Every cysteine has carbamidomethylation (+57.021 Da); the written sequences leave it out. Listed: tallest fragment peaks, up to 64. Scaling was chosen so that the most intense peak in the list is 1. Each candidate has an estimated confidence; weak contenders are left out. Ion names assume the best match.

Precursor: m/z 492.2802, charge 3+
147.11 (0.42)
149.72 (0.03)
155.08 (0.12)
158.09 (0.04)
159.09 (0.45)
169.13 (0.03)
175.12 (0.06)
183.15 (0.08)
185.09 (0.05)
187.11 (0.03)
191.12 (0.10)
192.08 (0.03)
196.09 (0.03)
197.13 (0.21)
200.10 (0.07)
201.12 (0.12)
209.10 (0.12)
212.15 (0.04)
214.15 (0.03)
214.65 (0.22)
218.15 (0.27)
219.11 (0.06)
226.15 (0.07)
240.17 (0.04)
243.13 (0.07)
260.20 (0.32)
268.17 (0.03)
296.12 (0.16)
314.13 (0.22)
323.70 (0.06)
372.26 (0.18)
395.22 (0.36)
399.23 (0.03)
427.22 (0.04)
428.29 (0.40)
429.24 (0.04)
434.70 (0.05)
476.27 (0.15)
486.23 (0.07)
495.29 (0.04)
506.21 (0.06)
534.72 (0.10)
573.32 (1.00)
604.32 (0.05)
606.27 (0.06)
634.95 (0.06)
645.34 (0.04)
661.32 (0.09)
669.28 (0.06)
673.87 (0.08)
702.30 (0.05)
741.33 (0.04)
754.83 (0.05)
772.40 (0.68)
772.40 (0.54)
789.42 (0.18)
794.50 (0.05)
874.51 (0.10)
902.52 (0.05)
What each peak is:
147.11,y1
260.20,y2
296.12,int(PSE-H2O)
314.13,int(PSE)
395.22,b6²⁺
427.22,int(LPSE)
476.27,y4
573.32,y5
673.87,y11²⁺
772.40,b6-NH3
789.42,b6
Peptide call: KLREFDLPSELK
Conf.: 99%
Modifications: none; Calculated mass: 1473.8191 Da; Backbone bonds with an ion: 6 of 11; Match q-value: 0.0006; Protein match: Uterine Lumin Expressed/locailized (ule-5, Q9XWT3); Organism: Caenorhabditis elegans; Stretches of unproven order: L2-D6, S9-E10

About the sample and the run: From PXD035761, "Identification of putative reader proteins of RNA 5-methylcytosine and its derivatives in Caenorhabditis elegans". Sample origin: Caenorhabditis elegans. The sample: material: whole worm lysate, RNA bait pulldown; time: gravid adult; medium: NGM plates with E. coli HB101. Peptides were produced with trypsin as the protease. The experiment used Q Exactive as its mass spectrometer. Fragment m/z values are singly charged equivalents where a charge could be assigned, and as recorded otherwise.